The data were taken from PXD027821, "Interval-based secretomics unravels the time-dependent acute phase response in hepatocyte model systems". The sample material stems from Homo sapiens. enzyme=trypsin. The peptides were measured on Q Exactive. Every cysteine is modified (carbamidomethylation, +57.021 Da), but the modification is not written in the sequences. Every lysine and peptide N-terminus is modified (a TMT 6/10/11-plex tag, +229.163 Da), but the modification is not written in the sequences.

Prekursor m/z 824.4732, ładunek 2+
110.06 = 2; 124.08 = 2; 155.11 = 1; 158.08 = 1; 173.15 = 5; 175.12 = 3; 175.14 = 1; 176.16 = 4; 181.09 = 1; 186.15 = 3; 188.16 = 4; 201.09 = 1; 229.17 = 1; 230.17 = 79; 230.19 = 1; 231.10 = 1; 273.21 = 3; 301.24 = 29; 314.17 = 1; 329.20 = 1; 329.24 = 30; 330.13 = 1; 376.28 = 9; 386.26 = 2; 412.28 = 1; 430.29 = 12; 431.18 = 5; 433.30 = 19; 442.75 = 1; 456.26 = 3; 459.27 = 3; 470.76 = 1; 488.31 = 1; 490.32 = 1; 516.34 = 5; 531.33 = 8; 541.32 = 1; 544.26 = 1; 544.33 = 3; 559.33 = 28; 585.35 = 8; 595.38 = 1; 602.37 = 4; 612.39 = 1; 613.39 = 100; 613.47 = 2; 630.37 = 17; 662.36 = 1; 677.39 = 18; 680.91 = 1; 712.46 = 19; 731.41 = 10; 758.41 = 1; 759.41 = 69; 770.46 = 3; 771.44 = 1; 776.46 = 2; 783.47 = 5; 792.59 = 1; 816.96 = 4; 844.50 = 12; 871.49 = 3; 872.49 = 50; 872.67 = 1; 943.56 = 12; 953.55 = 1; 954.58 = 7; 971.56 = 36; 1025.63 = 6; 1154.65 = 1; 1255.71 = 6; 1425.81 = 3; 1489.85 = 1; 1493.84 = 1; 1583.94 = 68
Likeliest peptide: VTEAEIVPM[+15.9949]GK
How sure: 99%
Modified residues: oxidation on M9; Formula: C67[13C]8H128N14[15N]2O22S; Matched intensity: 78%; Backbone bonds with an ion: 9 of 10; Protein's organism: Homo sapiens; Order taken from the database: P8-M9
Peaks accounted for: 376.28 [y1 +K] | 433.30 [y2 +G] | 677.39 [y4 +PM[+15.9949]] | 776.46 [y5 +V] | 329.24 [b1 +V] | 430.29 [b2 +T] | 559.33 [b3 +E] | 630.37 [b4 +A] | 759.41 [b5 +E] | 872.49 [b6 +I] | 971.56 [b7 +V] | 613.39 [y4-CH4SO] | 712.46 [y5-CH4SO] | 954.58 [y7-CH4SO] | 1025.63 [y8-CH4SO] | 1255.71 [y10-CH4SO] | 412.28 [b2-H2O] | 541.32 [b3-H2O] | 953.55 [b7-H2O] | 301.24 [a1] | 531.33 [a3] | 602.37 [a4] | 731.41 [a5] | 844.50 [a6] | 943.56 [a7] | 201.09 [int(EA)] | 231.10 [int(TE)] | 314.17 [int(AEI)] | 330.13 [int(EAE)] | 431.18 [int(TEAE)] | 230.17 [whole tag]